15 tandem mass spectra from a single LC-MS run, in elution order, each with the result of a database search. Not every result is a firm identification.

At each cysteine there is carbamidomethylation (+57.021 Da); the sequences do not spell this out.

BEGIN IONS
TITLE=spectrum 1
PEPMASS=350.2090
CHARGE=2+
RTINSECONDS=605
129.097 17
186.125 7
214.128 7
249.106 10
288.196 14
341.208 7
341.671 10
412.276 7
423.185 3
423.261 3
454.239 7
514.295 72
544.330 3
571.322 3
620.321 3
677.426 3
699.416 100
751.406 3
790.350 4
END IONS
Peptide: KGVNPGK
Estimated probability: 0.75
Assignments: 186.125 (b2), 341.208 (p-H2O²⁺), 514.295 (y5), 571.322 (y6), 699.416 (p)

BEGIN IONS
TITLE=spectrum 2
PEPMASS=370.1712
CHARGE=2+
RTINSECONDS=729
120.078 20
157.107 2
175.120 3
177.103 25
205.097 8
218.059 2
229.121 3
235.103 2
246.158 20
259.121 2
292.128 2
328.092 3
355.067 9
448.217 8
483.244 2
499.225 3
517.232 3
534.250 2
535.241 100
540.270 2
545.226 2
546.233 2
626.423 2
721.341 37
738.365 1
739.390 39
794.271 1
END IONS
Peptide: GFSSDAR
Estimated probability: 0.90
Calculated monoisotopic mass: 738.3297 Da
Backbone bonds with an ion: 4 of 6
Assignments: 120.078 (imm(F)), 157.107 (y1-H2O), 175.120 (y1), 177.103 (a2), 205.097 (b2), 246.158 (y2), 259.121 (y5-H2O²⁺), 292.128 (b3), 448.217 (y4), 517.232 (y5-H2O), 535.241 (y5)

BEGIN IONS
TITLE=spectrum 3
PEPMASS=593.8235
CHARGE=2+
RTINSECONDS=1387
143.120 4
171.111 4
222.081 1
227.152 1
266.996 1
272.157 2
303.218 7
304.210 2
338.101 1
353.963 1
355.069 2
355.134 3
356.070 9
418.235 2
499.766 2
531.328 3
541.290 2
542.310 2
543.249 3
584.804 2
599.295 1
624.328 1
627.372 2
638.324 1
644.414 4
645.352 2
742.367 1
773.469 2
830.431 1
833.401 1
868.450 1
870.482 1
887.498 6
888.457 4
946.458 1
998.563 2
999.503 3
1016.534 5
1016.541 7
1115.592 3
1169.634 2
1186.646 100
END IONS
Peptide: AVENELLDRK
Estimated probability: 0.99
Calculated monoisotopic mass: 1185.6354 Da
Backbone bonds with an ion: 7 of 9
Assignments: 143.120 (a2), 171.111 (b2), 272.157 (a3), 303.218 (y2), 418.235 (y3), 499.766 (y8-H2O²⁺), 531.328 (y4), 543.249 (b5), 627.372 (y5-NH3), 638.324 (b6-H2O), 644.414 (y5), 870.482 (y7-NH3), 887.498 (y7), 999.503 (y8-NH3), 1016.534 (y8), 1115.592 (y9), 1186.646 (p)

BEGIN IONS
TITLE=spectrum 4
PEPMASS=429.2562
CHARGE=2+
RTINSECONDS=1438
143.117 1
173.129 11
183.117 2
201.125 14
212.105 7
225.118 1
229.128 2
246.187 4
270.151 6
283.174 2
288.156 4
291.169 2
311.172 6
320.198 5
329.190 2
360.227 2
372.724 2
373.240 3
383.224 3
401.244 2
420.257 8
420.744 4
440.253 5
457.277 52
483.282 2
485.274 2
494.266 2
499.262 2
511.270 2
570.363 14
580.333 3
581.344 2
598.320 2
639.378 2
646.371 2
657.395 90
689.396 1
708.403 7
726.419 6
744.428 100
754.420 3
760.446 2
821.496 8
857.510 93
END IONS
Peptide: ISSLPNVK
Estimated probability: 0.99
Calculated monoisotopic mass: 856.5018 Da
Backbone bonds with an ion: 5 of 7
Assignments: 173.129 (a2), 201.125 (b2), 212.105 (int(PN)), 288.156 (b3), 311.172 (int(PNV)), 320.198 (y6-H2O²⁺), 360.227 (y3), 372.724 (y7²⁺), 383.224 (b4-H2O), 401.244 (b4), 420.257 (p-H2O²⁺), 420.744 (p-NH3²⁺), 440.253 (y4-NH3), 457.277 (y4), 570.363 (y5), 639.378 (y6-H2O), 657.395 (y6), 726.419 (y7-H2O), 744.428 (y7), 857.510 (p)

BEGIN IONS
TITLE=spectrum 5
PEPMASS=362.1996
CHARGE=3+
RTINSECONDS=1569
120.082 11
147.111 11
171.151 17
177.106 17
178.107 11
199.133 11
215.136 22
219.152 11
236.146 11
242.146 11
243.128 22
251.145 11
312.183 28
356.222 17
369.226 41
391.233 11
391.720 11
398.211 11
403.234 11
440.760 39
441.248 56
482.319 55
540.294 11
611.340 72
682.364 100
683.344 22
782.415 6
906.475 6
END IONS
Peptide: GFVVAAVEHR
Estimated probability: 0.90
Calculated monoisotopic mass: 1083.5825 Da
Backbone bonds with an ion: 5 of 9
Assignments: 120.082 (imm(F)), 177.106 (a2), 312.183 (y2), 403.234 (b4), 440.760 (y8²⁺), 540.294 (y4), 611.340 (y5), 682.364 (y6)

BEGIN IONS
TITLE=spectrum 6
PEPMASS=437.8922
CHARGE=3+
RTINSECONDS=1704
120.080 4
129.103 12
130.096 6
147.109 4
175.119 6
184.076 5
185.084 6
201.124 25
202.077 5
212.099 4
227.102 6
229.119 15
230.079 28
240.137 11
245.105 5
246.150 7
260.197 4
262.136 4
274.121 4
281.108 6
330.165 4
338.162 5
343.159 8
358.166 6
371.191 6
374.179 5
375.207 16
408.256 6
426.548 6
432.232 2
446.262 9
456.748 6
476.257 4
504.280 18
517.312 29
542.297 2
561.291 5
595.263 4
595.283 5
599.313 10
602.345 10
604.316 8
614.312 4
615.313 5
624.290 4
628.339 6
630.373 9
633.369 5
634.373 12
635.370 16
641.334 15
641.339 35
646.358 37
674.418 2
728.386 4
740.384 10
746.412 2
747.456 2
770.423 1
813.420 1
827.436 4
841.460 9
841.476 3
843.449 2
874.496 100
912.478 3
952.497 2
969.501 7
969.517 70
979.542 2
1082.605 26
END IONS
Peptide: NDIGATVHELSR
Estimated probability: 0.99
Calculated monoisotopic mass: 1310.6579 Da
Backbone bonds with an ion: 8 of 11
Assignments: 175.119 (y1), 230.079 (b2), 330.165 (int(ELS)), 343.159 (b3), 456.748 (y8²⁺), 476.257 (y9-H2O²⁺), 504.280 (y4), 599.313 (y11²⁺), 641.339 (y5), 841.460 (y7), 912.478 (y8), 952.497 (y9-NH3), 969.517 (y9), 1082.605 (y10)

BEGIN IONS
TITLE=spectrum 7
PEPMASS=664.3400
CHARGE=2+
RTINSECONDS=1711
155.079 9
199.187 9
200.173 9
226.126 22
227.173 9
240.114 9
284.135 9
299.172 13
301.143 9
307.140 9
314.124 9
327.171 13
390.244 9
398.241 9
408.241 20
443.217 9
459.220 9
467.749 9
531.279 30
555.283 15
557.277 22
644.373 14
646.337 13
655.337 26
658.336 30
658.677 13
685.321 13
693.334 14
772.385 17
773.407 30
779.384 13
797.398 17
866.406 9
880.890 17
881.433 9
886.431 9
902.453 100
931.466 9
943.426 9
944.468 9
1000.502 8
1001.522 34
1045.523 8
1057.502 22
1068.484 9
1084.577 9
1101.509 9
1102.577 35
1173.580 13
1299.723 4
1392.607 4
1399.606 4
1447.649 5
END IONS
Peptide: GPATVEELPSEAK
Estimated probability: 0.99
Calculated monoisotopic mass: 1326.6667 Da
Backbone bonds with an ion: 7 of 12
Assignments: 155.079 (b2), 299.172 (a4), 327.171 (b4), 443.217 (y8-NH3²⁺), 531.279 (y5), 555.283 (b6), 644.373 (y6), 655.337 (p-H2O²⁺), 773.407 (y7), 779.384 (b8-H2O), 797.398 (b8), 902.453 (y8), 1001.522 (y9), 1084.577 (y10-H2O), 1102.577 (y10), 1173.580 (y11)

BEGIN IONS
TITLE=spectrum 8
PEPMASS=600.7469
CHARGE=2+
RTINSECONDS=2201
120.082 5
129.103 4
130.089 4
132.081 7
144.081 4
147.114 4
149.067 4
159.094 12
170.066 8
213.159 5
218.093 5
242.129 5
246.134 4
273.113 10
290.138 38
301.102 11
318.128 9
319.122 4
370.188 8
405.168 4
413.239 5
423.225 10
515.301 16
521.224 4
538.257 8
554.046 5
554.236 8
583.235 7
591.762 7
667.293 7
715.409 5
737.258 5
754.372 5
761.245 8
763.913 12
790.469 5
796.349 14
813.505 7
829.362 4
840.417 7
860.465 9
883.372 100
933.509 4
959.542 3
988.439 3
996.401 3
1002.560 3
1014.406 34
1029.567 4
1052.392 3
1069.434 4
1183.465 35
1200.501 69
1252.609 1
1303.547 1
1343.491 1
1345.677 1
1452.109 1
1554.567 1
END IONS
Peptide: WMSEEDFEK
Estimated probability: 0.99
Calculated monoisotopic mass: 1199.4805 Da
Backbone bonds with an ion: 7 of 8
Assignments: 120.082 (imm(F)), 129.103 (y1-H2O), 130.089 (y1-NH3), 147.114 (y1), 159.094 (imm(W)), 318.128 (b2), 423.225 (y3), 521.224 (y4-NH3), 538.257 (y4), 667.293 (y5), 796.349 (y6), 883.372 (y7), 996.401 (y8-H2O), 1014.406 (y8)

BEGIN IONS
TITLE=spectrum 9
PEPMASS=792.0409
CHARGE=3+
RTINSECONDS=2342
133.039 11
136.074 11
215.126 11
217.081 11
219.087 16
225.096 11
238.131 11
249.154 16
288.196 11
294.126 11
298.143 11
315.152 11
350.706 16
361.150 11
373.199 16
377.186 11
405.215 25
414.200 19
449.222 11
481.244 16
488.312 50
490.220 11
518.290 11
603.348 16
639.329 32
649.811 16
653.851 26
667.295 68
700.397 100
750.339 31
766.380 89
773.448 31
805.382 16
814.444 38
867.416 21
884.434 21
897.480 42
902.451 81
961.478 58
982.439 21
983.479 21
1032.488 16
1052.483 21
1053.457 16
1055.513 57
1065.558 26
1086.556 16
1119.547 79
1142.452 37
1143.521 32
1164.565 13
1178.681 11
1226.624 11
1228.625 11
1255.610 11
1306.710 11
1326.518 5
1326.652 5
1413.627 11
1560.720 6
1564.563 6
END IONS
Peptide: SHSNQLVTDCISAM[Oxidation]NPDTVLR
Estimated probability: 0.90
Calculated monoisotopic mass: 2373.1053 Da
Backbone bonds with an ion: 9 of 20
Assignments: 217.081 (int(TD)), 225.096 (b2), 350.706 (y6²⁺), 481.244 (y8²⁺), 488.312 (y4), 603.348 (y5), 700.397 (y6), 766.380 (b7), 814.444 (y7), 867.416 (b8), 897.480 (y8-CH4SO), 902.451 (y16-NH3²⁺), 961.478 (y8), 1119.547 (y10), 1413.627 (b13)

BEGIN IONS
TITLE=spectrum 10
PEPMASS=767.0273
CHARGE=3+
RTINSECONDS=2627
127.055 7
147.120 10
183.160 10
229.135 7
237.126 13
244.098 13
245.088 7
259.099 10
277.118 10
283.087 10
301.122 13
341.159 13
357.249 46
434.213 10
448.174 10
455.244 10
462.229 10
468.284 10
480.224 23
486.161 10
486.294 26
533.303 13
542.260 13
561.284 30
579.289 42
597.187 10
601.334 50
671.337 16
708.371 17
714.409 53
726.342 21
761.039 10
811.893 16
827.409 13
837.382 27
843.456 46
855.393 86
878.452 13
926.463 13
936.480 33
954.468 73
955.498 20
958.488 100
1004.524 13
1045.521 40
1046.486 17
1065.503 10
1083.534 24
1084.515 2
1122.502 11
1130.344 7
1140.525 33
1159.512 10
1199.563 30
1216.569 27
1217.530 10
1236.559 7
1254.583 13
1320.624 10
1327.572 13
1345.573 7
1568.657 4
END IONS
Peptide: ENVHVFEVEGNSDELDEPIK
Estimated probability: 0.99
Calculated monoisotopic mass: 2298.0652 Da
Backbone bonds with an ion: 12 of 19
Assignments: 277.118 (int(FE)), 357.249 (y3), 468.284 (y4-H2O), 480.224 (b4), 486.294 (y4), 542.260 (b9²⁺), 561.284 (b5-H2O), 579.289 (b5), 714.409 (y6), 761.039 (p-H2O³⁺), 827.409 (a7), 837.382 (b7-H2O), 843.456 (y7), 855.393 (b7), 954.468 (b8), 958.488 (y8), 1045.521 (y9), 1065.503 (b9-H2O), 1122.502 (b10-H2O), 1140.525 (b10), 1199.563 (y11-NH3), 1216.569 (y11), 1236.559 (b11-H2O), 1254.583 (b11), 1568.657 (b14-NH3)

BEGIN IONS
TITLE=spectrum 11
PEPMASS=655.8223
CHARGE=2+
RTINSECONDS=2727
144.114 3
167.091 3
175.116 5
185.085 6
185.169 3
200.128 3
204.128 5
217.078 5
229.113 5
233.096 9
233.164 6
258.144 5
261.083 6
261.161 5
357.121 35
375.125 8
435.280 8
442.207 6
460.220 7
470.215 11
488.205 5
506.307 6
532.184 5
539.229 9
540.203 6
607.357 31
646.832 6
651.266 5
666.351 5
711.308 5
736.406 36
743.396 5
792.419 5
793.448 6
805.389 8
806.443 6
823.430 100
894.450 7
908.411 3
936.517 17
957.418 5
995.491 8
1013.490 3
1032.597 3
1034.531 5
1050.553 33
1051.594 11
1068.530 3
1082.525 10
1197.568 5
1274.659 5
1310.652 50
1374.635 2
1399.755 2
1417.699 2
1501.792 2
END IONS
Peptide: EMNLSETAFIR
Estimated probability: 0.99
Calculated monoisotopic mass: 1309.6336 Da
Backbone bonds with an ion: 7 of 10
Assignments: 175.116 (y1), 233.096 (a2), 233.164 (int(FI-CO)), 261.161 (int(FI)), 357.121 (b3-H2O), 470.215 (b4-H2O), 506.307 (y4), 607.357 (y5), 736.406 (y6), 823.430 (y7), 936.517 (y8), 1050.553 (y9)

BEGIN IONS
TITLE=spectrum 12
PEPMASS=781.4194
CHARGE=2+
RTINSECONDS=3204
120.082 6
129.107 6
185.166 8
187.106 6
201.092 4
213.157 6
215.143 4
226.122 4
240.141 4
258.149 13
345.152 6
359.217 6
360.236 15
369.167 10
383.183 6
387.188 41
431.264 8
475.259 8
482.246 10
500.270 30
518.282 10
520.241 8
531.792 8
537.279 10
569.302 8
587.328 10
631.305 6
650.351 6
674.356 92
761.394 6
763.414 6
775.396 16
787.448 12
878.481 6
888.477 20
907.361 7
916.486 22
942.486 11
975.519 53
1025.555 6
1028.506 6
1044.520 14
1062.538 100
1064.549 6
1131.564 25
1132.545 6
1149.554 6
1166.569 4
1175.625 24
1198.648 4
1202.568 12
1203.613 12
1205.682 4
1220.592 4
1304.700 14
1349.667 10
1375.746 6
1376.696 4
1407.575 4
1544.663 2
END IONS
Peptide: SVAEISPDLIQFSR
Estimated probability: 0.90
Calculated monoisotopic mass: 1560.8148 Da
Backbone bonds with an ion: 8 of 13
Assignments: 120.082 (imm(F)), 187.106 (b2), 258.149 (b3), 387.188 (b4), 500.270 (b5), 520.241 (y4-NH3), 531.792 (y9²⁺), 537.279 (y4), 569.302 (b6-H2O), 650.351 (y5), 878.481 (y7), 975.519 (y8), 1025.555 (b10), 1062.538 (y9), 1175.625 (y10), 1304.700 (y11), 1375.746 (y12)

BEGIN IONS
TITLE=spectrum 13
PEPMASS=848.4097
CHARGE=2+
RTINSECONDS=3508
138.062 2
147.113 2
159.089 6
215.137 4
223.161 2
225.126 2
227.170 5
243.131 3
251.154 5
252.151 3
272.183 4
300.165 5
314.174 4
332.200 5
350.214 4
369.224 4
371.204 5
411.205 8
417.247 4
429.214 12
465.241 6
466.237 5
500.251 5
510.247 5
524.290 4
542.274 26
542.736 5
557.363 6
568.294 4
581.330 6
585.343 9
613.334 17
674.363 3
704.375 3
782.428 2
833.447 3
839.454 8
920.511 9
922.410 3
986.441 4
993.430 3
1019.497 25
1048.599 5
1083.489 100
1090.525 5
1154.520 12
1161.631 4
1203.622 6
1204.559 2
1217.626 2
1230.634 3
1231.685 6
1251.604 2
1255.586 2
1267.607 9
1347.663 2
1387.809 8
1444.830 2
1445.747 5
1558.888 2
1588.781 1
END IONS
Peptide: EIWLAPPQFYEM[Oxidation]R
Estimated probability: 0.90
Calculated monoisotopic mass: 1694.8127 Da
Backbone bonds with an ion: 5 of 12
Assignments: 215.137 (a2), 225.126 (b2-H2O), 243.131 (b2), 371.204 (int(WLA)), 411.205 (b3-H2O), 429.214 (b3), 524.290 (b4-H2O), 613.334 (b5), 986.441 (y7), 1019.497 (y8-CH4SO), 1083.489 (y8), 1090.525 (y9-CH4SO), 1154.520 (y9), 1267.607 (y10)

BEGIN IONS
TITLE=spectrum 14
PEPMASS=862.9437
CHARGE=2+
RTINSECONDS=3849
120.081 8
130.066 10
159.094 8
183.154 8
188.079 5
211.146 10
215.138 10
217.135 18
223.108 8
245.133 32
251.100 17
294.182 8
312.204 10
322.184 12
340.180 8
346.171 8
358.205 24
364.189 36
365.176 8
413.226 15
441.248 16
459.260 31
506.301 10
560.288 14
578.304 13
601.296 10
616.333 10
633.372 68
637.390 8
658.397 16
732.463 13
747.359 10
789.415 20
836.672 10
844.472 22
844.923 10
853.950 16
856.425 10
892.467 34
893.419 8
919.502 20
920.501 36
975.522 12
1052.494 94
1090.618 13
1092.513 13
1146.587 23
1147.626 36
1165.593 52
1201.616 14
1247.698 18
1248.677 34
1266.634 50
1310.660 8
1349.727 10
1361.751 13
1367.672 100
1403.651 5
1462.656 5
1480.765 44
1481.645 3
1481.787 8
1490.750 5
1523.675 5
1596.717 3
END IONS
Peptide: FPITTLCCVPTLFR
Estimated probability: 0.99
Calculated monoisotopic mass: 1723.8790 Da
Backbone bonds with an ion: 9 of 13
Assignments: 120.081 (imm(F)), 211.146 (int(PI)), 215.138 (int(IT)), 217.135 (a2), 245.133 (b2), 322.184 (y2), 358.205 (b3), 441.248 (b4-H2O), 459.260 (b4), 616.333 (y5-NH3), 633.372 (y5), 789.415 (y13²⁺), 853.950 (p-H2O²⁺), 892.467 (y7), 1052.494 (y8), 1092.513 (b9), 1165.593 (y9), 1266.634 (y10), 1367.672 (y11), 1480.765 (y12)

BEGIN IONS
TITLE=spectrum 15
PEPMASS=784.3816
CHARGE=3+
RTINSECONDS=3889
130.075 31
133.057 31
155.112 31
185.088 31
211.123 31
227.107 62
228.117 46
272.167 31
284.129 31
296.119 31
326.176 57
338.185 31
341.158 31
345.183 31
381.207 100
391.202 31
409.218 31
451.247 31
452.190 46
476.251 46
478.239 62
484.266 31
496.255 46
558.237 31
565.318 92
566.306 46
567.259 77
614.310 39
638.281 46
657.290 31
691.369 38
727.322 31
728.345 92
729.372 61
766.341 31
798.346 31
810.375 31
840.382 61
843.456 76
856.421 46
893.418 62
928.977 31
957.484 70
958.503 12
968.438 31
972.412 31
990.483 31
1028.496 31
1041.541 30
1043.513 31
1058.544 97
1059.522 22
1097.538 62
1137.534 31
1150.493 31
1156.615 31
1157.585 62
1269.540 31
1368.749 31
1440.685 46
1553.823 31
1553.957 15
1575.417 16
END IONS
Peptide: [Gln->pyro-Glu]-QPSLSAACLGPEVTTQYGGLYR
Estimated probability: 0.90
Calculated monoisotopic mass: 2350.1263 Da
Backbone bonds with an ion: 10 of 21
Assignments: 296.119 (b3), 338.185 (y2), 391.202 (b4-H2O), 565.318 (y5), 798.346 (b8), 856.421 (y7), 893.418 (b9-H2O), 957.484 (y8), 968.438 (b10), 1028.496 (y19²⁺), 1058.544 (y9), 1157.585 (y10), 1440.685 (y13), 1553.823 (y14)

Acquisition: The peptides result from digestion with trypsin.